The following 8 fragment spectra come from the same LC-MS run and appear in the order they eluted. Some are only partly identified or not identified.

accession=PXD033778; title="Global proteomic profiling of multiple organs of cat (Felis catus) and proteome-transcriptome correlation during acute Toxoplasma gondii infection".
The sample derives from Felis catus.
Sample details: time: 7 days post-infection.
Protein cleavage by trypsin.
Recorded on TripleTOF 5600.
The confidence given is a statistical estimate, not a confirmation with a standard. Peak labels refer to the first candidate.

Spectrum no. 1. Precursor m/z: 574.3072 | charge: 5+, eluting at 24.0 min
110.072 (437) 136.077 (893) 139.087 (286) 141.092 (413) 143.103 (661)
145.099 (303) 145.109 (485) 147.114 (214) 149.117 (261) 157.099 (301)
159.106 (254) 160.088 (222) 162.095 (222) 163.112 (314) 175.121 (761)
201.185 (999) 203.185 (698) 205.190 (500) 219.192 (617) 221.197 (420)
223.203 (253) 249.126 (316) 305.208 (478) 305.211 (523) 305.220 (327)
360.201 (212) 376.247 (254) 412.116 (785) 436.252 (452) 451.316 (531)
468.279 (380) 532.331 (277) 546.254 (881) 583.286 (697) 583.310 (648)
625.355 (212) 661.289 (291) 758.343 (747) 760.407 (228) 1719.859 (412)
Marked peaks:
175.12 y1 +R
360.20 y3 +NA
546.25 y5 +GE
661.29 y6 +D
758.34 y7 +P
468.28 b1 +[+304.2054]-Y
583.31 b2 +D
136.08 Imm-Y
Matches: {"[+304.2054]-YDLSGRPLNIK[+304.2054]EDPDGENAR": 0.90}
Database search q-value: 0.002

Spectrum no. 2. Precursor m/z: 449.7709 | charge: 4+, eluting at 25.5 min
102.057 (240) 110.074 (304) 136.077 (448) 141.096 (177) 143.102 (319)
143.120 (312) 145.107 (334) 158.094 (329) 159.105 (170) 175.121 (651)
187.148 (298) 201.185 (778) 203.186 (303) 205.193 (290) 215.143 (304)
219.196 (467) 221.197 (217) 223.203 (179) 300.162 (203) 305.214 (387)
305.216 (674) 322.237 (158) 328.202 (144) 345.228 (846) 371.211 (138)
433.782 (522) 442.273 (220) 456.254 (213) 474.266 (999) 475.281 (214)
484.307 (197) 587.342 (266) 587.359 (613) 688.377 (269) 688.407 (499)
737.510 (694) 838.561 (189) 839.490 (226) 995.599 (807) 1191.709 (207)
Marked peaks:
175.12 y1 +R
345.23 y3 +GI
474.27 y4 +E
587.36 y5 +L
688.41 y6 +T
737.51 b1 +[+304.2054]-K[+304.2054]
433.78 b2²⁺ +E
995.60 b3 +E
158.09 y1-NH3
328.20 y3-NH3
456.25 y4-H2O
1191.71 b5-H2O
838.56 a2
102.06 Imm-E
305.21 intact tag
Matches: {"[+304.2054]-K[+304.2054]EELTLEGIR": 0.99}
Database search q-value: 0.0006

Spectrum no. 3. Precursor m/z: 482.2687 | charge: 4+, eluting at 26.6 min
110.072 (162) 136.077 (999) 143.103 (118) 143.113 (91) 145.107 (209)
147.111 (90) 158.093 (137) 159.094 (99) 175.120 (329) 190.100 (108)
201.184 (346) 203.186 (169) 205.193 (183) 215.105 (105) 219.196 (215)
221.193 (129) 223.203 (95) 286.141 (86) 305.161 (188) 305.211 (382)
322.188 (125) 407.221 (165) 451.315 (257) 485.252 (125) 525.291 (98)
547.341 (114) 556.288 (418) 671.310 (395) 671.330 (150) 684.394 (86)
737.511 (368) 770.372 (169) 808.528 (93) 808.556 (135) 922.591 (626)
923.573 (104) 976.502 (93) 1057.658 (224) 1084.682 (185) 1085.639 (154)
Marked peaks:
175.12 y1 +R
322.19 y2 +F
485.25 y3 +Y
556.29 y4 +A
671.31 y5 +D
770.37 y6 +V
737.51 b1 +[+304.2054]-K[+304.2054]
808.56 b2 +A
922.59 b3 +N
1085.64 b4 +Y
158.09 y1-NH3
305.16 y2-NH3
1057.66 a4
286.14 internal AVD
136.08 Imm-Y
305.21 intact tag
Matches: {"[+304.2054]-K[+304.2054]ANYAVDAYFR": 0.99}
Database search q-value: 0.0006

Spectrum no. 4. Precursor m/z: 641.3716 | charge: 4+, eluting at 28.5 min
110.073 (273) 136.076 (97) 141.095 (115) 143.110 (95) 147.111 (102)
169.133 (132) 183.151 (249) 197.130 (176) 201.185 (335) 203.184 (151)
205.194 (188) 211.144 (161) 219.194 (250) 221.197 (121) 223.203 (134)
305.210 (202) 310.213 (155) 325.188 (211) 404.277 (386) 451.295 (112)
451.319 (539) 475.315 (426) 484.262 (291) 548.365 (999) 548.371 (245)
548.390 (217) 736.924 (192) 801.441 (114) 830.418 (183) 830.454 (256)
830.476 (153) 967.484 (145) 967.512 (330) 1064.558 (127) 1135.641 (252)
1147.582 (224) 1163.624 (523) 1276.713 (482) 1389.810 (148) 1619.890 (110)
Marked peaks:
451.32 y1 +K[+304.2054]
548.37 y2 +P
404.28 b1 +[+304.2054]-V
475.32 b2 +A
830.45 b5 +PEE
967.51 b6 +H
484.26 b6²⁺
1064.56 b7 +P
1163.62 b8 +V
1276.71 b9 +L
1389.81 b10 +L
1619.89 b12 +TE
736.92 b11-H2O²⁺
801.44 b12-H2O²⁺
1135.64 a8
211.14 internal PL
310.21 internal PVL
325.19 internal PLN
110.07 Imm-H
305.21 intact tag
Matches: {"[+304.2054]-VAPEEHPVLLTEAPLNPK[+304.2054]": 0.99}
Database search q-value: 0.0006

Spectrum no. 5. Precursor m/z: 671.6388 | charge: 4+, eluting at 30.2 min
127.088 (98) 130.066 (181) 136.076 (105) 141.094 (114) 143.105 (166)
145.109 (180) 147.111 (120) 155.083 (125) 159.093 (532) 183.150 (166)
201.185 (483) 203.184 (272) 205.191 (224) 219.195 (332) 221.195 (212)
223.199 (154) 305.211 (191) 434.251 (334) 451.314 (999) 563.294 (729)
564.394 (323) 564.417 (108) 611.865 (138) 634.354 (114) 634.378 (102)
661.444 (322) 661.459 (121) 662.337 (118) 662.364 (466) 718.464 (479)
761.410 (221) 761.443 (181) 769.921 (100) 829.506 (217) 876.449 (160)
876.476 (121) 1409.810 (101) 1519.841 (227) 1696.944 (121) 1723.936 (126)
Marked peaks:
451.31 y1 +K[+304.2054]
564.39 y2 +L
611.87 b6²⁺
761.44 b9²⁺ +VSL
305.21 intact tag
Matches: {"[+304.2054]-VK[+304.2054]GDVDVSLPTVEGDLK[+304.2054]": 0.90}
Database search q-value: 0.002

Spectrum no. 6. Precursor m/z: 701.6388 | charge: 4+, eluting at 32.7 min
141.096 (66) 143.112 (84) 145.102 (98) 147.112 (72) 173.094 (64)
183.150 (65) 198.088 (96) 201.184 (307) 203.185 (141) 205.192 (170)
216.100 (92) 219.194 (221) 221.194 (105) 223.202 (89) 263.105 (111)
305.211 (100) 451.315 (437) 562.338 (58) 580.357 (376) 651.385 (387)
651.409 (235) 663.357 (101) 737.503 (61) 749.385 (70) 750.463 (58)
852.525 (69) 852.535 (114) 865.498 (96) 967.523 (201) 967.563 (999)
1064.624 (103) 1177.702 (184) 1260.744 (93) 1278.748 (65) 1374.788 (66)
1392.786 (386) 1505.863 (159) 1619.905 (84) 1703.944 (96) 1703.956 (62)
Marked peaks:
451.32 y1 +K[+304.2054]
580.36 y2 +E
651.41 y3 +A
750.46 y4 +V
865.50 y5 +D
737.50 b1 +[+304.2054]-K[+304.2054]
852.54 b2 +D
967.56 b3 +D
1064.62 b4 +P
1177.70 b5 +L
1278.75 b6 +T
1392.79 b7 +N
1505.86 b8 +L
1619.91 b9 +N
562.34 y2-H2O
967.52 y15-H2O²⁺
1260.74 b6-H2O
1374.79 b7-H2O
1703.94 b10-NH3
305.21 intact tag
Matches: {"[+304.2054]-K[+304.2054]DDPLTNLNTAFDVAEK[+304.2054]": 0.99}
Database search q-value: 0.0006

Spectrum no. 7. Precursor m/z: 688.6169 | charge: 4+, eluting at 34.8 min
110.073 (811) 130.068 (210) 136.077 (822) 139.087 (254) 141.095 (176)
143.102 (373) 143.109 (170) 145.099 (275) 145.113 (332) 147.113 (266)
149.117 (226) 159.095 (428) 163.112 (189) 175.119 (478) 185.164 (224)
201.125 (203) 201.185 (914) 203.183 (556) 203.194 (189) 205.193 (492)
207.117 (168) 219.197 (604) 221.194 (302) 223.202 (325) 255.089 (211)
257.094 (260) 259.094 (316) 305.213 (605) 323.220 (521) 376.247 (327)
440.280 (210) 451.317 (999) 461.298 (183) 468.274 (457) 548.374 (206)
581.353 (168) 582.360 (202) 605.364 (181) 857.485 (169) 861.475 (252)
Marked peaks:
175.12 y1 +R
861.48 y7
376.25 b1 +[+304.2054]-A
110.07 Imm-H
136.08 Imm-Y
305.21 intact tag
Matches: {"[+304.2054]-ALDEYYDK[+304.2054]HFTEFVPLR": 0.60}

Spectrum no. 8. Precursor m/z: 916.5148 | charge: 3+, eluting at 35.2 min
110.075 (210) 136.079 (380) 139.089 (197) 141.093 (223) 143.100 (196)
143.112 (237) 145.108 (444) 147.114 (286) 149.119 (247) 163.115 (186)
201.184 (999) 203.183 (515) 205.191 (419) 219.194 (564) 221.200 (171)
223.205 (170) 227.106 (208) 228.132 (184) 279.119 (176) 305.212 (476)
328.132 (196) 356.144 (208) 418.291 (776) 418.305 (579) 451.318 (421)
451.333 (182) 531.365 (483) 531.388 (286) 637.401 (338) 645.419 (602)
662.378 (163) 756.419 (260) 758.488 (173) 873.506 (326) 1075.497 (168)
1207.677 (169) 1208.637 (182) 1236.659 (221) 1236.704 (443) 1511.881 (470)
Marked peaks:
451.32 y1 +K[+304.2054]
637.40 y2 +W
1511.88 y7
418.29 b1 +[+304.2054]-L
531.39 b2 +I
645.42 b3 +N
1236.66 b8
356.14 internal PEE
305.21 intact tag
Matches: {"[+304.2054]-LINIDFTDPEESK[+304.2054]WK[+304.2054]": 0.75}